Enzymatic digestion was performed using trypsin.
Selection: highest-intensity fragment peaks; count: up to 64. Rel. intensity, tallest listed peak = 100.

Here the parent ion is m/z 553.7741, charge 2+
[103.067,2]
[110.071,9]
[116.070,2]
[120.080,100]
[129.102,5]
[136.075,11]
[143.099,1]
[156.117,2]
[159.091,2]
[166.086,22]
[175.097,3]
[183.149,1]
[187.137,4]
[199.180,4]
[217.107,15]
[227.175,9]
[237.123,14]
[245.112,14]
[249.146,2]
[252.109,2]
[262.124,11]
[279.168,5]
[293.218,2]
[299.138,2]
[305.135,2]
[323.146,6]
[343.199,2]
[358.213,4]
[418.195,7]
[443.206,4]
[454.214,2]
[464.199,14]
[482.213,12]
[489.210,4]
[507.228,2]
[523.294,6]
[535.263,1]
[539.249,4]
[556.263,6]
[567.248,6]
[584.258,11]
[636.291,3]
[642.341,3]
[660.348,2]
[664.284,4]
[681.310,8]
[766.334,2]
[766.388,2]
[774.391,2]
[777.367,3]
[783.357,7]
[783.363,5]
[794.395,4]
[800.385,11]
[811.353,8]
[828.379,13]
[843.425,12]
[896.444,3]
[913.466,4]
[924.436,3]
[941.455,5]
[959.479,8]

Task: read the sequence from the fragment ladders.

The neutral mass of the precursor (m/z 553.7741, 2+) is 1105.534 Da.

The y ladder begins at 19.018 (water plus a proton) and is read from the C-terminus:
y1 166.086: +147.068 = F
y2 279.168: +113.082 = L/I
y4 523.294: +244.126 = a gap that may be F + P, or L/I + M (this step gives no order)
y5 660.348: +137.054 = H
y6 774.391: +114.043 = N
y8 959.479: +185.088 = a gap that may be A + N, or G + Q (this step gives no order)
Delta (MH+ - last y): 147.06 = F

The b ions, taken from the N-terminus, build up from a proton (1.007):
b ion 584.258: +583.251 = a gap, left open
b ion 681.310: +97.052 = P
b ion 828.379: +147.069 = F
b ion 941.455: +113.076 = L/I
MH+ minus water minus the last b ion: 147.08 = F

From these steps alone: F[185.088]NHPFLF. Any L could be I.

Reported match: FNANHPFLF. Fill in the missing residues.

185.088: NA, 185.080 by calculation
Peptide mass: 1105.535 Da (calculated).

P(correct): 0.99
Annotated peaks:
110.071  immonium H
120.080  immonium F
166.086  y1
252.109  int(NH)
279.168  y2
323.146  int(ANH)
358.213  int(PFL)
523.294  y4
556.263  a5
584.258  b5
660.348  y5
664.284  b6-NH3
681.310  b6
774.391  y6
800.385  a7
811.353  b7-NH3
828.379  b7
913.466  a8
924.436  b8-NH3
941.455  b8
959.479  y8